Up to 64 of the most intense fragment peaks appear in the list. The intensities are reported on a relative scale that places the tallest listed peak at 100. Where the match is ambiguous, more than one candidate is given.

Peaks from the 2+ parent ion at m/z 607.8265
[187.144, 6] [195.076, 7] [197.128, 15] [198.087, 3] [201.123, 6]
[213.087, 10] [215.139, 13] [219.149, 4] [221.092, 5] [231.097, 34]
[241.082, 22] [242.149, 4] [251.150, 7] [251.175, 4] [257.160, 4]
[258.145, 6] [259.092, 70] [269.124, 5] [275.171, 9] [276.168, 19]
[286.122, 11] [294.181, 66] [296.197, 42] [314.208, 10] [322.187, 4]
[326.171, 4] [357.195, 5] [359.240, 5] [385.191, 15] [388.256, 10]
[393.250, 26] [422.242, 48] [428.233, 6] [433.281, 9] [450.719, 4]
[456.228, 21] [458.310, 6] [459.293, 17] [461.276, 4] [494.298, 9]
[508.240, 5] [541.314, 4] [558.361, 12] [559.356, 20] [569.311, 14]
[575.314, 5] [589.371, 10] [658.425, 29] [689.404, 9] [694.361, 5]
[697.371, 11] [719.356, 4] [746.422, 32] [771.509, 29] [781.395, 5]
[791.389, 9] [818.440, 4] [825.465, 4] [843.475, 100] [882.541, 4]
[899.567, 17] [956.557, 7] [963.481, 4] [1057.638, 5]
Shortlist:
- EELPGMVALQK | high, 99%
Modified residues: none
Calculated mass: 1213.6377 Da
Error: +0.6 ppm
Matched intensity: 49%
Bond coverage: 8 of 10
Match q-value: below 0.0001
Protein: Thiol:disulfide interchange protein, thioredoxin family (CT1023, Q8KDM3)
Protein positions: 79-89
Taxon: Chlorobaculum tepidum
Observed mass: 1213.638 Da
Residues the ladder does not order: Q10-K11
Fragment matches: a2 at 231.097; b2-18 at 241.082; int. LQ at 242.149; y2-18 at 257.160; y2-17 at 258.145; b2 at 259.092; y2 at 275.171; int. PGM at 286.122; int. PGMV at 385.191; y3 at 388.256; y8^2 at 422.242; int. PGMVA at 456.228; y4 at 459.293; b5-18 at 508.240; y5 at 558.361; int. PGMVAL at 569.311; y6 at 689.404; y7 at 746.422; y8 at 843.475; y9 at 956.557
Likely interfering peptide: ASGTQLVTVALR/2 at m/z 608.36, with y3 at 359.240; y4 at 458.310; y5 at 559.356; y6 at 658.425; y7 at 771.509; y8 at 899.567; y10 at 1057.638

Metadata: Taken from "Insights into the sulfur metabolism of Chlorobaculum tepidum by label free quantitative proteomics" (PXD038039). Organism(s): Chlorobaculum tepidum TLS. Sample conditions: material: whole cell lysate; time: 20 hours post incubation. Proteolytic enzyme: trypsin. The fragments were produced by HCD.